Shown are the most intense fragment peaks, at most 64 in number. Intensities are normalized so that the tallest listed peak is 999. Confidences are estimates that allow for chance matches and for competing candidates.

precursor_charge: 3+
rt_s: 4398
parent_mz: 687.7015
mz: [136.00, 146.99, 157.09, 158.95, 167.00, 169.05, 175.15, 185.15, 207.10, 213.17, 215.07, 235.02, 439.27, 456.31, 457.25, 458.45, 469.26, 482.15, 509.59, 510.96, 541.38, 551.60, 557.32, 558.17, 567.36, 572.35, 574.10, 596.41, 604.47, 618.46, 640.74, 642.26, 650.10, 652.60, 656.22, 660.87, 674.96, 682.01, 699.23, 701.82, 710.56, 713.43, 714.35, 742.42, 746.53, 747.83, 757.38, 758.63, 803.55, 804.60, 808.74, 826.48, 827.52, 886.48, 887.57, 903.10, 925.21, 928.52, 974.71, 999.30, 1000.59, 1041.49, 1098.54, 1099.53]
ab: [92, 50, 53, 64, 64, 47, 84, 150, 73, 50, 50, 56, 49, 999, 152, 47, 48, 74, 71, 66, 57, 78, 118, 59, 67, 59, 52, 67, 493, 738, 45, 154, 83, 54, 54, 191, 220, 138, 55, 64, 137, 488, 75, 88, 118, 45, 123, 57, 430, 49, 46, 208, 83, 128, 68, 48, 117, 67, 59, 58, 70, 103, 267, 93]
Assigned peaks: 157.09 y1-H2O; 175.15 y1; 185.15 a2; 213.17 b2; 439.27 y4-NH3; 456.31 y4; 457.25 y4 iso1; 510.96 y10²⁺; 567.36 y11²⁺; 618.46 b10²⁺; 642.26 y6; 650.10 y17³⁺; 674.96 b11²⁺; 682.01 prec-H2O³⁺; 710.56 b12²⁺; 713.43 y7; 742.42 b6; 803.55 b14²⁺; 826.48 y8; 827.52 y8 iso1; 925.21 y16²⁺; 928.52 b7; 974.71 y17²⁺; 1041.49 b8; 1098.54 b9; 1099.53 b9 iso1
Call: IVEERDWLGHLAADPAIR
ID confidence: 99%
Molecular formula: C92H145N27O27; Calculated mass: 2060.0803 Da; Precursor error: +1.1 ppm; Matched intensity: 63%; Cleavages seen: 11 of 17; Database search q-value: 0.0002; Neutral mass: 2060.083 Da; Residues whose order the peaks leave open: E3-D6, A13-D14, P15-I17

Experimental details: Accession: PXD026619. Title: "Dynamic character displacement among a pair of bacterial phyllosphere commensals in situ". Species in the dataset: Rhizobium sp. Leaf68 and Sphingomonas sp. Leaf257. Two leaf commensal bacteria, Sphingomonas Leaf257 and Rhizobium Leaf68, were recovered from Arabidopsis phyllosphere after mono- or co-colonization and their proteomes compared. Growth on agar served as a reference to in planta conditions. The aim was to test whether co-occurrence shifts proteome allocation. Enzyme used for proteolysis: trypsin. Data were collected with HCD fragmentation on Orbitrap Fusion. The fragment scans are low resolution (about ±0.5 m/z).